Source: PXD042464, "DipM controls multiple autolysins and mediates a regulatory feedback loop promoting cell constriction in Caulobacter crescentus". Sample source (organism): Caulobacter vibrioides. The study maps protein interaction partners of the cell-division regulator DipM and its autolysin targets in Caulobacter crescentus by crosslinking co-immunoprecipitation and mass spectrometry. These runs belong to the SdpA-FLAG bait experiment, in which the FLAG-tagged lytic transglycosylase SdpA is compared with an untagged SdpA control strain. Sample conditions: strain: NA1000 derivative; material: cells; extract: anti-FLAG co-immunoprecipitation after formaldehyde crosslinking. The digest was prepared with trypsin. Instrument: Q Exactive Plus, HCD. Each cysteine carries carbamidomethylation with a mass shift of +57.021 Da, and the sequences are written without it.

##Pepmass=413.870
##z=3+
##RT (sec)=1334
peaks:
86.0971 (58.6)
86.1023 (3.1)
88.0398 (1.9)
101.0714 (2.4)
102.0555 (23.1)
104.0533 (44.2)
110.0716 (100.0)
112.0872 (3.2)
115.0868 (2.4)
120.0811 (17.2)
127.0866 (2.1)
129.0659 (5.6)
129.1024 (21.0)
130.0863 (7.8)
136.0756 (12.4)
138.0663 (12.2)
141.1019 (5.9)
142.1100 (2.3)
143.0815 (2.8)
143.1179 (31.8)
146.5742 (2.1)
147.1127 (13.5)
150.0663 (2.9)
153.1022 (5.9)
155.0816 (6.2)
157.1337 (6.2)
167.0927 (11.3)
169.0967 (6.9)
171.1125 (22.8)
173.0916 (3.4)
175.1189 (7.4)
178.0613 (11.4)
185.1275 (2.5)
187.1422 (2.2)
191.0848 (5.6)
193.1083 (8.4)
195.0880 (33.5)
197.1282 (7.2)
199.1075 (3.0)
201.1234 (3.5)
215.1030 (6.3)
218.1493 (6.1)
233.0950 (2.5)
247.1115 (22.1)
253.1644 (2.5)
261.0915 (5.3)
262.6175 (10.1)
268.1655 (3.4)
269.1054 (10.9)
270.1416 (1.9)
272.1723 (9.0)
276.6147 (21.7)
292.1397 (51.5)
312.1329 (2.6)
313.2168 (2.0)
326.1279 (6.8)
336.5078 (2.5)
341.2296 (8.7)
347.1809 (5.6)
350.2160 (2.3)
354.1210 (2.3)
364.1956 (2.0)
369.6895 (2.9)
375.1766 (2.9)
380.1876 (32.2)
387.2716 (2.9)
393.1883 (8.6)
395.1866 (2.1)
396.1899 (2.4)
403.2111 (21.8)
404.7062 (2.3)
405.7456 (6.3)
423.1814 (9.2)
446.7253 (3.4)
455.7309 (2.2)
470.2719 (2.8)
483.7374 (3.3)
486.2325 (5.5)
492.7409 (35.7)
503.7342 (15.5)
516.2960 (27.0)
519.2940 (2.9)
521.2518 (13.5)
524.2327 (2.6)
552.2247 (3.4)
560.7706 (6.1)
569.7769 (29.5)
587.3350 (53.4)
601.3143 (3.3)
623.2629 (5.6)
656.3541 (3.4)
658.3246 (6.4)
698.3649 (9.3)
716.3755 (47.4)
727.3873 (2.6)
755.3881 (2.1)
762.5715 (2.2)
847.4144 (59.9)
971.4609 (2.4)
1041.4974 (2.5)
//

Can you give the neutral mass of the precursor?
(m/z − 1.00728) × 3 = 1238.588 Da.

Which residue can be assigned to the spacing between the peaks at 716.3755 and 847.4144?
A residue mass of 131.0405, that of methionine (M), matches the observed gap of 131.0389.

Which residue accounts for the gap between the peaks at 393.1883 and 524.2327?
The residue matching the gap of 131.0444 is methionine (M), residue mass 131.0405.

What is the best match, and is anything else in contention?
TPGHMEAIRPM (0.99)

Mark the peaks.
imm(L/I) = 86.0971, imm(E) = 102.0555, imm(M) = 104.0533, imm(H) = 110.0716, imm(R-NH3) = 112.0872, internal-PG-CO = 127.0866, internal-PG = 155.0816, internal-AI-CO = 157.1337, internal-GH-CO = 167.0927, a2 = 171.1125, internal-AI = 185.1275, internal-GH = 195.0880, b2 = 199.1075, internal-ME-CO = 233.0950, y2 = 247.1115, internal-ME = 261.0915, b5++ = 262.6175, internal-HM = 269.1054, internal-PGH = 292.1397, internal-GHM = 326.1279, internal-AIR = 341.2296, b4-H2O = 375.1766, y10+++ = 380.1876, b4 = 393.1883, y3 = 403.2111, internal-PGHM = 423.1814, internal-EAIR = 470.2719, y8-H2O++ = 483.7374, y8++ = 492.7409, y4 = 516.2960, y9++ = 521.2518, b5 = 524.2327, internal-PGHME = 552.2247, y10-H2O++ = 560.7706, y10++ = 569.7769, y5 = 587.3350, internal-PGHMEA = 623.2629, y6-H2O = 698.3649, y6 = 716.3755, y7 = 847.4144, y9 = 1041.4974